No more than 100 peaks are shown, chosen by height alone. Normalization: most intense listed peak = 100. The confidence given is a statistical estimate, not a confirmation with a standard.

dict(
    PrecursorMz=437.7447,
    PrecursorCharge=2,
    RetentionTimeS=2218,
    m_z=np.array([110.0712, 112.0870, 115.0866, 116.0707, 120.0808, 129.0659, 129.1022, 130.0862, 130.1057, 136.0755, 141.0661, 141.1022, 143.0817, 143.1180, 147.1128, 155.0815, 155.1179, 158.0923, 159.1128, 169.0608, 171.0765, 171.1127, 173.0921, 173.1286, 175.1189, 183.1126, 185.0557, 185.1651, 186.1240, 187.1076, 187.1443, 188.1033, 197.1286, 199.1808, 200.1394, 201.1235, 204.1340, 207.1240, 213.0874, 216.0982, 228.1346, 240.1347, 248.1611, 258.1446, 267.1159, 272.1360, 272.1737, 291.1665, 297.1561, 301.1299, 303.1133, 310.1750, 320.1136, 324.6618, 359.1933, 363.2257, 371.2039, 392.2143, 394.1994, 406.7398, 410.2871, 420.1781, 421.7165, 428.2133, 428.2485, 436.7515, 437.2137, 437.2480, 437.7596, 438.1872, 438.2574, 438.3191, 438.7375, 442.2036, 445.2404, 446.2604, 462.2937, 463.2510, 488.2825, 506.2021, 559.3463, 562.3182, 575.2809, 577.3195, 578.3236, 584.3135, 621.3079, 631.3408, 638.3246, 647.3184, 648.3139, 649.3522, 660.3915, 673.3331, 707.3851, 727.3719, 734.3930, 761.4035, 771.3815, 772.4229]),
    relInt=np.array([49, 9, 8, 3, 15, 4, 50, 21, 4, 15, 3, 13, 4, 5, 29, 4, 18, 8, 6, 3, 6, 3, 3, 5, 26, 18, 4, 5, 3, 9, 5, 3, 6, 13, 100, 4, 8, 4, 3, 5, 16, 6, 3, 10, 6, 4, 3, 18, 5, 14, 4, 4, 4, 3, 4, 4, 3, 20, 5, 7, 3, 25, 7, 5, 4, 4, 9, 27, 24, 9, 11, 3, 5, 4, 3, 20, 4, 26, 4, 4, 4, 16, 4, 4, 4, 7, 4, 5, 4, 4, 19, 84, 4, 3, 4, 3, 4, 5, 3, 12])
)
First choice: ILC(+57.02)AAAQK
Assignment confidence: probable, 90%
Close rivals: n/a
Molecular formula: C37H67N11O11S
Theoretical neutral mass: 873.4742 Da
Precursor mass error: +0.7 ppm
Bond coverage: 4 of 7
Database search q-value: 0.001
Protein match: Adenosylcobinamide kinase (GQ588_08420, A0A857DJV7)
Protein's organism: Dehalobacter restrictus
Peaks accounted for: 129.1022 [y_1-18] | 130.0862 [y_1-17] | 130.1057 [y_1-18 M+1] | 147.1128 [y_1] | 199.1808 [a_2] | 258.1446 [y_2-17] | 324.6618 [y_6(2+)] | 488.2825 [y_5] | 648.3139 [y_6] | 761.4035 [y_7]

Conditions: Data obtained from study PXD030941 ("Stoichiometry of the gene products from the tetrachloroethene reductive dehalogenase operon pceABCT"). Source organism: Dehalobacter restrictus. Enzyme used for proteolysis: trypsin. Note that the data were acquired on Orbitrap Exploris 480 with HCD fragmentation.